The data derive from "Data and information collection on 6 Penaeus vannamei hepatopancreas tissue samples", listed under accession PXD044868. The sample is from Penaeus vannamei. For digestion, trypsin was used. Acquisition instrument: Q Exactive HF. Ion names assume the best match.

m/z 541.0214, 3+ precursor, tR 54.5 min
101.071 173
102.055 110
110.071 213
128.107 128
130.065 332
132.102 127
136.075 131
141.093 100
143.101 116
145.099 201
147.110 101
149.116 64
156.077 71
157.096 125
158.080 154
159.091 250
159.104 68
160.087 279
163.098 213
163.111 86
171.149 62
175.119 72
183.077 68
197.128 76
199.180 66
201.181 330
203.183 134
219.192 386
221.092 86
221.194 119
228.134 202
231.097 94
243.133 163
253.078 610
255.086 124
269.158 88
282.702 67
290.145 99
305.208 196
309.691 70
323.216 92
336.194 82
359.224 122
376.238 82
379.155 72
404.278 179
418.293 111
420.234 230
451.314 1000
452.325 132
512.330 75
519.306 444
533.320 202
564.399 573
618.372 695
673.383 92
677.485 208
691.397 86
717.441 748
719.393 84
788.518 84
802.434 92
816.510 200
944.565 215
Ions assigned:
451.314: y1 +K[+304.2054]
564.399: y2 +L
282.702: y2^2
677.485: y3 +I
404.278: b1 +[+304.2054]-V
519.306: b2 +D
618.372: b3 +V
717.441: b4 +V
816.510: b5 +V
944.565: b6 +Q
788.518: y4-NH3
101.071: imm Q
305.208: whole tag
Putative peptide: [+304.2054]-VDVVVQILK[+304.2054]
Confidence: 99%
Modified residues: an iTRAQ 8-plex tag on the N-terminus and an iTRAQ 8-plex tag on K9
Elemental formula: C61[13C]14H133N17[15N]2O19
Mass error: -0.7 ppm
Share of listed intensity explained: 40%
Cleavages seen: 8 of 8
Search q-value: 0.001
Species: Penaeus vannamei
Order taken from the database: none